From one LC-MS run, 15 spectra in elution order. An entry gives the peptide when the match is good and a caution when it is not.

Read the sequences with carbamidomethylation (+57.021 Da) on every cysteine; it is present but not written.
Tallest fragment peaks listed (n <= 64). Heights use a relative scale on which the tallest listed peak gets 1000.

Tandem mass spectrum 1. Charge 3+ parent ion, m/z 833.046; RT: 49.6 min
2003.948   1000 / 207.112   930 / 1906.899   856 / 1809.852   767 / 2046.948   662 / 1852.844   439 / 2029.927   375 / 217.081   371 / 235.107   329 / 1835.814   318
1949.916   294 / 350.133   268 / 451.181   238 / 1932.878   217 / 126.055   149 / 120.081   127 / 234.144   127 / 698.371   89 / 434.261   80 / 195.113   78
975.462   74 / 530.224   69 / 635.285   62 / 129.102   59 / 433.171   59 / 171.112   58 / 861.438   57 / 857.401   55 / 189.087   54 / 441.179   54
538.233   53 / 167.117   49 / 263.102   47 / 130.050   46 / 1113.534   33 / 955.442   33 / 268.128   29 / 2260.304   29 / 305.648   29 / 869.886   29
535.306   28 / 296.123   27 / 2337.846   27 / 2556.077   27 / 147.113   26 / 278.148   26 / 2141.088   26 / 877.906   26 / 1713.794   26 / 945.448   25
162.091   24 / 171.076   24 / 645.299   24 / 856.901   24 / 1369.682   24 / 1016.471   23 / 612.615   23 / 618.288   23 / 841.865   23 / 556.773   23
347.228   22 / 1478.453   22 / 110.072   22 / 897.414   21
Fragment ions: -
Suggested sequence: none found
Observed mass: 2496.116 Da

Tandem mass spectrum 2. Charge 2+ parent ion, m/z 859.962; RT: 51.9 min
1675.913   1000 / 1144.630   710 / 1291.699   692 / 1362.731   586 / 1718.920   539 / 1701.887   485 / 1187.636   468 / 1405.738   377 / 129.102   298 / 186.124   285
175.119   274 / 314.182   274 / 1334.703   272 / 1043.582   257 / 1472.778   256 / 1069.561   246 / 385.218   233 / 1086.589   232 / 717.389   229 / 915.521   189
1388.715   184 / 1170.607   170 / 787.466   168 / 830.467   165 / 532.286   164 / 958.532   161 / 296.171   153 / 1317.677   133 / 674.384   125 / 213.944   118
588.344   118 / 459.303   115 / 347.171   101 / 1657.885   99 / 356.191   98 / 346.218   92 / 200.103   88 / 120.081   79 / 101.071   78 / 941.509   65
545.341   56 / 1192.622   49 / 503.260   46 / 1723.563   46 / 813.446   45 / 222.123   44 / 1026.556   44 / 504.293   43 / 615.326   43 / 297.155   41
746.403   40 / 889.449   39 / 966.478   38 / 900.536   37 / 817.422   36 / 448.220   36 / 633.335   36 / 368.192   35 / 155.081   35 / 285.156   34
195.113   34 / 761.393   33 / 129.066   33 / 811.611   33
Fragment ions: 101.071 -> Q immonium, 120.081 -> F immonium, 175.119 -> y1, 186.124 -> b2, 200.103 -> int. QA, 296.171 -> b3-H2O, 297.155 -> b3-NH3, 314.182 -> b3, 346.218 -> y2, 347.171 -> int. QAF, 368.192 -> b4-NH3, 385.218 -> b4, 448.220 -> int. QAFT, 459.303 -> y3, 504.293 -> a5, 532.286 -> b5, 588.344 -> y4, 615.326 -> b6-H2O, 633.335 -> b6, 717.389 -> y5, 761.393 -> b7, 813.446 -> y6-NH3, 830.467 -> y6, 889.449 -> b8, 941.509 -> y7-NH3, 958.532 -> y7, 1069.561 -> y8-NH3, 1086.589 -> y8, 1170.607 -> y9-NH3, 1187.636 -> y9, 1317.677 -> y10-NH3, 1334.703 -> y10, 1388.715 -> y11-NH3, 1405.738 -> y11, 1718.920 -> precursor
Suggested sequence: GKQAFTQQIEELK[Carbamyl]R - 90%
Observed mass: 1717.909 Da

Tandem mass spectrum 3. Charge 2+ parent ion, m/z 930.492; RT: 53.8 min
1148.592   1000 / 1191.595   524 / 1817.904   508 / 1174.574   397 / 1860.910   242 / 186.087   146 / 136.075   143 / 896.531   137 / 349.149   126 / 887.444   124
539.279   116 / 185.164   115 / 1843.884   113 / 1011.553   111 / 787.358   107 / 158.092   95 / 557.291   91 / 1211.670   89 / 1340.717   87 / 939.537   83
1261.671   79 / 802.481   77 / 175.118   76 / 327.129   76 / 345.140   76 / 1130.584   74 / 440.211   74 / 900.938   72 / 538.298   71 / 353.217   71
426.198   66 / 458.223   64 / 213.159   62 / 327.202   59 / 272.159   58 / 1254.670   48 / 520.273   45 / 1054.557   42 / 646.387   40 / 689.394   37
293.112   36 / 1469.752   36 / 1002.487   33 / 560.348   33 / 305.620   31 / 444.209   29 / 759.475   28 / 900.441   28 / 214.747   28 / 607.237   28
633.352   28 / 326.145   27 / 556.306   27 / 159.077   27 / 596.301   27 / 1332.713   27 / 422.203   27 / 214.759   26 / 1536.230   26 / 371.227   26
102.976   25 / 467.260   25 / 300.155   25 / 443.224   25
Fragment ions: 185.164 -> a2, 213.159 -> b2, 272.159 -> int. SAI, 327.202 -> b3, 467.260 -> b5-H2O, 520.273 -> y4, 538.298 -> b6-H2O, 539.279 -> b6-NH3, 556.306 -> b6, 596.301 -> y10++, 633.352 -> y5, 1174.574 -> y10-NH3, 1191.595 -> y10, 1340.717 -> b13
Suggested sequence: VLNASAIPEGQFIDSKK[Carbamyl] - 30%; or VLNASAIPEGQFIDSK[Carbamyl]K - 10%
Localization is not certain.
Observed mass: 1858.969 Da

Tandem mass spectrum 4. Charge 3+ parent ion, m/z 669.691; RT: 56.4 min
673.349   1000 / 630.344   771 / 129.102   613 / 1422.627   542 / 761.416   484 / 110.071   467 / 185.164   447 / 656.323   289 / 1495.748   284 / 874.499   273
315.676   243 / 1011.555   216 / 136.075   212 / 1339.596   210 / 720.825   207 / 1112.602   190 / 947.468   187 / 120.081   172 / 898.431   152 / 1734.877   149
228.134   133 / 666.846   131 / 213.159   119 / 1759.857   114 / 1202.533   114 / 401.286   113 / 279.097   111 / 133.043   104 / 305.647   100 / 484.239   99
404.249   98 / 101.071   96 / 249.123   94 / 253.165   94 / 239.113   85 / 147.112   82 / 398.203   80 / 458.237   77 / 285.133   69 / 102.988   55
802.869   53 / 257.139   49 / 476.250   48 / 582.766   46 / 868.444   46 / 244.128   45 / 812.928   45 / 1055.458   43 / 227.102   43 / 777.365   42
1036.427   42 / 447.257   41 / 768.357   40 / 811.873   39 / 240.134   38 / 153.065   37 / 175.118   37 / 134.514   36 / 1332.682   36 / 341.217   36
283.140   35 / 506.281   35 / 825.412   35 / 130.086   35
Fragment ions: 101.071 -> Q immonium, 110.071 -> H immonium, 136.075 -> Y immonium, 175.118 -> y1, 185.164 -> a2, 213.159 -> b2, 341.217 -> b3, 401.286 -> y3, 506.281 -> y9++, 666.846 -> b11++, 761.416 -> y7, 874.499 -> y8, 1011.555 -> y9, 1112.602 -> y10, 1332.682 -> b11, 1495.748 -> y13
Suggested sequence: IVQK[Acetyl]YGYTHLSTGDLLR selected as M+1 - 98%
Observed mass: 2006.051 Da (M+1 peak)

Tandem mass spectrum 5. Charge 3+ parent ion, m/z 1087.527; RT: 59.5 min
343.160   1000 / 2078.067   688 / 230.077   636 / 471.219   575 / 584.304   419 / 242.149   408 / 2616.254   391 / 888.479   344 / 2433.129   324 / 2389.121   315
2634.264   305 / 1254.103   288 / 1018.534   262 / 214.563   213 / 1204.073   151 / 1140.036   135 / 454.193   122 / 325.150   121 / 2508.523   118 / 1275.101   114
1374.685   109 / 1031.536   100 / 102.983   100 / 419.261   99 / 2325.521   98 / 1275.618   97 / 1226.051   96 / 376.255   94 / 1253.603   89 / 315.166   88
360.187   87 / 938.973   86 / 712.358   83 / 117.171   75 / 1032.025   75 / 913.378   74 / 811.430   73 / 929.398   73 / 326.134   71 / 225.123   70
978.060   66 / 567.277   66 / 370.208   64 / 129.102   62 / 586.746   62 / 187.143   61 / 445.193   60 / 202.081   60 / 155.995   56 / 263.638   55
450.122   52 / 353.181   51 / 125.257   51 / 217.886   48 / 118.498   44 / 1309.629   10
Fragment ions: 129.102 -> y1-H2O, 202.081 -> a2, 230.077 -> b2, 315.166 -> a3, 325.150 -> b3-H2O, 326.134 -> b3-NH3, 343.160 -> b3, 370.208 -> int. QLQ, 454.193 -> b4-NH3, 471.219 -> b4, 567.277 -> b5-NH3, 584.304 -> b5, 712.358 -> b6, 811.430 -> b7
Suggested sequence: NDLQLQVQSEADSLADAEERCDQLIK[Acetyl]TK selected as M+1 - 40%; or NDLQLQVQSEADSLADAEERCDQ[Deamidated]LIK[Acetyl]TK - 15%; or NDLQLQVQ[Deamidated]SEADSLADAEERCDQLIK[Acetyl]TK - 5%
Deamidation and a 13C precursor both add about 1 Da.
Observed mass: 3259.559 Da (M+1 peak)

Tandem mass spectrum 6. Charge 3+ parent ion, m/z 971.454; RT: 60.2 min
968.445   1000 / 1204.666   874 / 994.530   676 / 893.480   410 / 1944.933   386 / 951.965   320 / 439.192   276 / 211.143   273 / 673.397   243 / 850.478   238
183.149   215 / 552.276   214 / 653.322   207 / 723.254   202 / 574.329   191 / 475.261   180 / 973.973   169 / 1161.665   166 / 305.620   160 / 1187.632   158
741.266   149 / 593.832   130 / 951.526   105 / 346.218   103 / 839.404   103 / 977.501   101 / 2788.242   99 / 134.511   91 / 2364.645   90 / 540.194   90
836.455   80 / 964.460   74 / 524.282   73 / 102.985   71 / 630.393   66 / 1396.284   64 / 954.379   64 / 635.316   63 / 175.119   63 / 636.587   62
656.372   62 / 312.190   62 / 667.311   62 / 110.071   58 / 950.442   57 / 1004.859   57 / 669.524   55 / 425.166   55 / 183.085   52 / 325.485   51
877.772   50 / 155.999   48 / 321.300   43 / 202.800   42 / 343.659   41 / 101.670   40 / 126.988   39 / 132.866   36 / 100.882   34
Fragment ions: 110.071 -> H immonium, 175.119 -> y1, 183.149 -> int. PL-CO, 211.143 -> int. PL, 312.190 -> int. PLT, 346.218 -> y2, 425.166 -> int. PPDD, 439.192 -> b4, 475.261 -> y3, 524.282 -> a5, 540.194 -> int. PPDDD, 552.276 -> b5, 574.329 -> y4, 593.832 -> y10-H2O++, 635.316 -> b6-H2O, 653.322 -> b6, 656.372 -> y5-NH3, 673.397 -> y5, 836.455 -> y6, 839.404 -> b7, 893.480 -> y7, 950.442 -> b8-H2O, 964.460 -> y18-NH3++, 968.445 -> b8, 977.501 -> y8-NH3, 994.530 -> y8, 1187.632 -> y10-NH3, 1204.666 -> y10, 1944.933 -> y18
Suggested sequence: DSVHLTWEPPDDDGGSPLTGYVVEK[Carbamyl]R - 90%
Observed mass: 2911.340 Da

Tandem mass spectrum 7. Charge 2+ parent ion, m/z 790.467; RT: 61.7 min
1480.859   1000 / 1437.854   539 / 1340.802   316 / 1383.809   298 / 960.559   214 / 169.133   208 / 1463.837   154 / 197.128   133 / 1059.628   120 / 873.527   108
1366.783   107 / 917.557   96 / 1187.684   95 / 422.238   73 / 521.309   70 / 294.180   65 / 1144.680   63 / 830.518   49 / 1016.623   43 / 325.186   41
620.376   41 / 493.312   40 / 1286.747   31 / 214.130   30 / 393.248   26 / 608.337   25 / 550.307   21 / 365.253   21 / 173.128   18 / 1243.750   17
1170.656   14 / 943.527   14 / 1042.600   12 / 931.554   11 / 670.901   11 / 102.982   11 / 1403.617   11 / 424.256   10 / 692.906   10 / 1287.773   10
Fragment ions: 169.133 -> a2, 197.128 -> b2, 214.130 -> y2-H2O, 294.180 -> b3, 325.186 -> int. PVQ, 365.253 -> a4, 393.248 -> b4, 422.238 -> int. PPVQ, 424.256 -> int. PVQV, 493.312 -> a5, 521.309 -> b5, 550.307 -> y4, 608.337 -> int. PPVQVS, 620.376 -> b6, 873.527 -> y7, 943.527 -> y8-NH3, 960.559 -> y8, 1042.600 -> y9-NH3, 1059.628 -> y9, 1170.656 -> y10-NH3, 1187.684 -> y10, 1286.747 -> y11, 1366.783 -> y12-NH3, 1383.809 -> y12, 1463.837 -> y13-NH3, 1480.859 -> y13
Suggested sequence: VPPVQVSPLIK[Carbamyl]FGR - 85%
Observed mass: 1578.919 Da

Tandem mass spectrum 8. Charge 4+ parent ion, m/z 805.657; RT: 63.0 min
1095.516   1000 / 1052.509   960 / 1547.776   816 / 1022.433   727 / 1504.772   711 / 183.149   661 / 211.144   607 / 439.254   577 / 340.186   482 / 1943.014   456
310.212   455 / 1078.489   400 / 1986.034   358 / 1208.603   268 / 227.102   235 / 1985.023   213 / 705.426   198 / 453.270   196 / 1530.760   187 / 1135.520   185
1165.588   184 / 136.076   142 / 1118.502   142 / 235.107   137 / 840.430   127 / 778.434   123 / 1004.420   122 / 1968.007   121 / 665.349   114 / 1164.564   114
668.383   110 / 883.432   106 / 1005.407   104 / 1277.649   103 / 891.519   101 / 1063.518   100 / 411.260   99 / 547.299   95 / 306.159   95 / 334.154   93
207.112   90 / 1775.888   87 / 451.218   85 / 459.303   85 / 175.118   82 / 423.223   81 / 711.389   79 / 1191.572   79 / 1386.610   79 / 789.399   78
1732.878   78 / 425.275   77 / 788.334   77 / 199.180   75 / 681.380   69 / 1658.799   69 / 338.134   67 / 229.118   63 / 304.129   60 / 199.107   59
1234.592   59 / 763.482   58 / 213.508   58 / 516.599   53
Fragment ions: 136.076 -> Y immonium, 175.118 -> y1, 183.149 -> int. PI-CO, 199.107 -> int. EP-CO, 207.112 -> a2, 211.144 -> int. PI, 227.102 -> int. EP, 229.118 -> int. VE, 235.107 -> b2, 304.129 -> b3-H2O, 310.212 -> int. IVP, 340.186 -> int. PEI, 439.254 -> int. PIVE, 453.270 -> int. PEIL, 459.303 -> y3, 516.599 -> y13+++, 665.349 -> int. PIVEPE, 711.389 -> y5, 883.432 -> y7, 1004.420 -> b9-H2O, 1005.407 -> b9-NH3, 1022.433 -> b9, 1078.489 -> y9-NH3, 1095.516 -> y9, 1118.502 -> b10-NH3, 1135.520 -> b10, 1191.572 -> y10-NH3, 1208.603 -> y10, 1234.592 -> b11, 1530.760 -> y13-NH3, 1547.776 -> y13, 1658.799 -> y14-H2O, 1775.888 -> y15, 1968.007 -> y17-H2O, 1986.034 -> y17
Suggested sequence: YASICQQNGIVPIVEPEILPDGDHDLK[Carbamyl]R - 40%
Observed mass: 3218.599 Da

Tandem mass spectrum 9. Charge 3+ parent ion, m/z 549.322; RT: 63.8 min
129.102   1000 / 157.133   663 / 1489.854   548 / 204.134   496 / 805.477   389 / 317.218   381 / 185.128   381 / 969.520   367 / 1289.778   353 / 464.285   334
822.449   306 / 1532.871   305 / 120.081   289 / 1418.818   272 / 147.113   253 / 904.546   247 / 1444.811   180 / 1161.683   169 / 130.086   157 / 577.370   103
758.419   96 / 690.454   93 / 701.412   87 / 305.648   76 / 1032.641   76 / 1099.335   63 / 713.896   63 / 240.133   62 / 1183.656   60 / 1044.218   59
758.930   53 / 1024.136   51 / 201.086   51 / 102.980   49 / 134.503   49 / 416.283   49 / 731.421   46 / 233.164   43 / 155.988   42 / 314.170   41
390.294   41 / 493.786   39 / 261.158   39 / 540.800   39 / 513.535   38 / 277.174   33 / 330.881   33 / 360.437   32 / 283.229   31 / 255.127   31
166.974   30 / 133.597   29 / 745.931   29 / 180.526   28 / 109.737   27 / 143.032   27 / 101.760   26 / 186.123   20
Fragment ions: 120.081 -> F immonium, 129.102 -> y1-H2O, 130.086 -> y1-NH3, 147.113 -> y1, 157.133 -> a2, 185.128 -> b2, 186.123 -> y2-H2O, 201.086 -> int. AE, 204.134 -> y2, 233.164 -> int. LF-CO, 261.158 -> int. LF, 314.170 -> b3, 317.218 -> y3, 464.285 -> y4, 577.370 -> y5, 690.454 -> y6, 805.477 -> y7, 904.546 -> y8, 1032.641 -> y9, 1161.683 -> y10
Suggested sequence: LAEK[Acetyl]EKVDLLFLGK selected as M+1 - 99%
Observed mass: 1644.944 Da (M+1 peak)

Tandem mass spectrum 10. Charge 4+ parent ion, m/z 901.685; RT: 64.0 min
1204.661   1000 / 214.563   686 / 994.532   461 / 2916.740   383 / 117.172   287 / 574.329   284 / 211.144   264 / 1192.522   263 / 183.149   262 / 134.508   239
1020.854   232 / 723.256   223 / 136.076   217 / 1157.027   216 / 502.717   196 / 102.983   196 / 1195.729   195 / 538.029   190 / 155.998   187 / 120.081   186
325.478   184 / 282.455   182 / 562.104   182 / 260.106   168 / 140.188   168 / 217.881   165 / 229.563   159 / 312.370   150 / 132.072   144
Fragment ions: 120.081 -> F immonium, 136.076 -> Y immonium, 574.329 -> y4, 994.532 -> y8, 1157.027 -> b21++, 1204.661 -> y10
Suggested sequence: FSDITKDSVHLTWEPPDDDGGSPLTGYVVEK[Carbamyl]R - 40%
Observed mass: 3602.711 Da

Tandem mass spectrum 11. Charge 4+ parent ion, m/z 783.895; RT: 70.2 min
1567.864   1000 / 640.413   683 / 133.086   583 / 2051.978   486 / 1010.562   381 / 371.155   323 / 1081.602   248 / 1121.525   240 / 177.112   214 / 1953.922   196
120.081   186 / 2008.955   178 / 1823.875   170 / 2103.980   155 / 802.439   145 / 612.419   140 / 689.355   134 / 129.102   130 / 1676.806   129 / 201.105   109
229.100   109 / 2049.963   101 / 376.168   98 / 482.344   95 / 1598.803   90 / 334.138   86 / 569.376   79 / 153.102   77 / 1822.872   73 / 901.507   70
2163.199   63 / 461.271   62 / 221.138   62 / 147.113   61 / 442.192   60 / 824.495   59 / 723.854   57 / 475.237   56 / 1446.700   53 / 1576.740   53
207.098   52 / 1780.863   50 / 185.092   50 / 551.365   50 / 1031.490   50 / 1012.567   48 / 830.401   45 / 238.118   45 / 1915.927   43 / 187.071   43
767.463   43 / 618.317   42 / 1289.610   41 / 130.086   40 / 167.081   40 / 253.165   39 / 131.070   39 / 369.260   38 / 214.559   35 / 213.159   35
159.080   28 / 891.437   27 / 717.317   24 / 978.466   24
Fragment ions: 120.081 -> b2-NH3++, 129.102 -> y1-H2O, 130.086 -> y1-NH3, 147.113 -> y1, 369.260 -> b3, 371.155 -> int. PSAD, 376.168 -> int. PMF, 442.192 -> int. PSADA, 461.271 -> y4, 475.237 -> int. PMFV, 482.344 -> b4, 551.365 -> b5-H2O, 569.376 -> b5, 612.419 -> a6, 640.413 -> b6, 824.495 -> b8, 1010.562 -> b10, 1081.602 -> b11, 1289.610 -> y10, 1576.740 -> y13, 1822.872 -> y15, 1823.875 -> y15 isotope, 1953.922 -> y16, 2103.980 -> y18-H2O
Suggested sequence: RVIISAPSADAPMFVMGVNHEK[Acetyl]YDNSLK selected as M+1 - 90%
Observed mass: 3131.551 Da (M+1 peak)

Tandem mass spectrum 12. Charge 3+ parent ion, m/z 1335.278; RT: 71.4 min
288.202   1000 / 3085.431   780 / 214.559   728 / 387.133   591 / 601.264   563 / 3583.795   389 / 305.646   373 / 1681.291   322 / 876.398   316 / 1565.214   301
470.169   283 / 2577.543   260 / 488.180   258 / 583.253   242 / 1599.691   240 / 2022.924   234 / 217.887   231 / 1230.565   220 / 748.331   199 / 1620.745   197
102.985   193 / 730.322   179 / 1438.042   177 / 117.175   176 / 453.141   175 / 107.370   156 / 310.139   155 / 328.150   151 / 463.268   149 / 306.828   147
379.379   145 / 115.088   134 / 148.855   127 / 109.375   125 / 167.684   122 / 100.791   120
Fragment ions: 288.202 -> y2, 310.139 -> int. PET-H2O, 328.150 -> int. PET, 387.133 -> b3, 470.169 -> b4-H2O, 488.180 -> b4, 583.253 -> b5-H2O, 601.264 -> b5, 730.322 -> b6-H2O, 748.331 -> b6, 876.398 -> b7
Suggested sequence: CPETLFQPSFIGMESAGIHETTYNSIMK[Acetyl]CDIDIR selected as M+1 - 50%; or CPETLFQPSFIGMESAGIHETTYN[Deamidated]SIMK[Acetyl]CDIDIR - 10%
Deamidation and a 13C precursor both add about 1 Da.
Observed mass: 4002.812 Da (M+1 peak)

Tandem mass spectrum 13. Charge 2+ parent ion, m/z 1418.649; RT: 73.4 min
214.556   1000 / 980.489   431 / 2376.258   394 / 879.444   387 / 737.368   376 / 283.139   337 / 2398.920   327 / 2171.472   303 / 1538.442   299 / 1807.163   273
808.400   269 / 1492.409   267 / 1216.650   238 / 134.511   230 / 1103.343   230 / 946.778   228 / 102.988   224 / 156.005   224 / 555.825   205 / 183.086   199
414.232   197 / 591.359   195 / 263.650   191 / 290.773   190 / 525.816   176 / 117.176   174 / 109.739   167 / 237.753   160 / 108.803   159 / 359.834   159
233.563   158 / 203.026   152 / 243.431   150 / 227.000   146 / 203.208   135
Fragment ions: 737.368 -> y7, 808.400 -> y8, 879.444 -> y9, 980.489 -> y10
Suggested sequence: EK[Acetyl]LCYVALDFENEMATAASSSSLEK selected as M+1 - 40%; or EK[Acetyl]LCYVALDFEN[Deamidated]EMATAASSSSLEK - 15%
Deamidation and a 13C precursor both add about 1 Da.
Observed mass: 2835.283 Da (M+1 peak)

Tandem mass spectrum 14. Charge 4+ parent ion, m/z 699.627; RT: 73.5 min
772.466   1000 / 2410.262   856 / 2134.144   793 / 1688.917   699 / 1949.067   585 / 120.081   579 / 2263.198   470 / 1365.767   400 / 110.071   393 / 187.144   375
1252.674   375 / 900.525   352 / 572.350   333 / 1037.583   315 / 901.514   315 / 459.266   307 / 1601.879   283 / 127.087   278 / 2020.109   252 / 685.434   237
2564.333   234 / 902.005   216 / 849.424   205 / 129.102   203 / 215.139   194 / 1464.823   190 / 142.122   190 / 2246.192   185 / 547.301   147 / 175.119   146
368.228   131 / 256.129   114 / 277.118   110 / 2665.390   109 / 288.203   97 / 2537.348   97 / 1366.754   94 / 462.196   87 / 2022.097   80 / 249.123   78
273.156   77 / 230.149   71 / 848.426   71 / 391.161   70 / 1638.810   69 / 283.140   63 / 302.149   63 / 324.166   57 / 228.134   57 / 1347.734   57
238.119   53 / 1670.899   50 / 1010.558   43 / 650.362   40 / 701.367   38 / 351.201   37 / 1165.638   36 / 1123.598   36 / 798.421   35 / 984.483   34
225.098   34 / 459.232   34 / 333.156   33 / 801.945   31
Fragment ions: 110.071 -> H immonium, 120.081 -> F immonium, 175.119 -> y1, 187.144 -> a2, 215.139 -> b2, 225.098 -> int. SH, 228.134 -> int. NI, 249.123 -> int. FE-CO, 277.118 -> int. FE, 288.203 -> y2, 324.166 -> int. SHV, 333.156 -> int. NAF, 391.161 -> int. FEN, 459.266 -> y4, 462.196 -> int. FENA, 572.350 -> y5, 650.362 -> y17+++, 685.434 -> y6, 772.466 -> y7, 798.421 -> b21+++, 900.525 -> y8, 1010.558 -> y18++, 1037.583 -> y9, 1123.598 -> y20-NH3++, 1165.638 -> y10, 1252.674 -> y11, 1347.734 -> y12-H2O, 1365.767 -> y12, 1464.823 -> y13, 1601.879 -> y14, 1670.899 -> y15-H2O, 1688.917 -> y15, 1949.067 -> y17, 2020.109 -> y18, 2134.144 -> y19, 2263.198 -> y20, 2410.262 -> y21
Suggested sequence: ITK[Acetyl]FENAFLSHVISQHQSLLGNIR selected as M+1 - 90%; or ITK[Acetyl]FEN[Deamidated]AFLSHVISQHQSLLGNIR - 10%
Deamidation and a 13C precursor both add about 1 Da.
Observed mass: 2794.479 Da (M+1 peak)

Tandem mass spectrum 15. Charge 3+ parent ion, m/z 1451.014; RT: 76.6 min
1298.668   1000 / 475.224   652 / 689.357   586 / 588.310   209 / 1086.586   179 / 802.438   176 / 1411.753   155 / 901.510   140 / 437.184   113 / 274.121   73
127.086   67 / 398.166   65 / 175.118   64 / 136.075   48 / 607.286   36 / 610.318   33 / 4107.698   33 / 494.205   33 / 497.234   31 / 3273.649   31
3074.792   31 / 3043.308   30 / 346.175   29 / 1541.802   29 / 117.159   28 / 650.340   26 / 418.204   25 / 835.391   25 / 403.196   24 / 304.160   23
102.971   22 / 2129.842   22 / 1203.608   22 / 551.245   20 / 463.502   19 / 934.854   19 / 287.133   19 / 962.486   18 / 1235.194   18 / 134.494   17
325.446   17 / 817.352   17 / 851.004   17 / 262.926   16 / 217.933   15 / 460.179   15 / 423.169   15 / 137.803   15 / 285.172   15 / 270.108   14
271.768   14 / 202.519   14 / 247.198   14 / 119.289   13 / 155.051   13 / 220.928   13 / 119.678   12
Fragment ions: 136.075 -> Y immonium, 175.118 -> y1, 270.108 -> int. PDG, 274.121 -> b2, 287.133 -> y2-NH3, 304.160 -> y2, 398.166 -> int. PDGQ, 418.204 -> y3, 423.169 -> int. CYV, 437.184 -> b3, 475.224 -> y4, 494.205 -> int. CYVA, 497.234 -> int. PDGQV, 588.310 -> y5, 607.286 -> b5, 610.318 -> int. PDGQVI, 689.357 -> y6, 802.438 -> y7, 835.391 -> b7, 901.510 -> y8, 1086.586 -> y10, 1298.668 -> y12, 1411.753 -> y13
Suggested sequence: LCYVALDFENEMATAASSSSLEK[Acetyl]SYELPDGQVITIGNER selected as M+1 - 75%; or LCYVALDFEN[Deamidated]EMATAASSSSLEK[Acetyl]SYELPDGQVITIGNER - 15%
Deamidation and a 13C precursor both add about 1 Da.
Observed mass: 4350.020 Da (M+1 peak)

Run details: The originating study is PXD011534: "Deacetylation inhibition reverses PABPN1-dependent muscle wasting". organism=Mus musculus. Muscle protein reduced (DTT), alkylated (IAA), trypsin-digested; acetyl-lysine peptides enriched with PTMScan immunoaffinity beads, C18 cleanup; one-hour gradient on Q Exactive HF, technical duplicates. Conditions of this sample: genotype: PABPN1 knockdown (shRNA); extract: acetyl-lysine peptide enrichment. Protein digestion was performed with trypsin.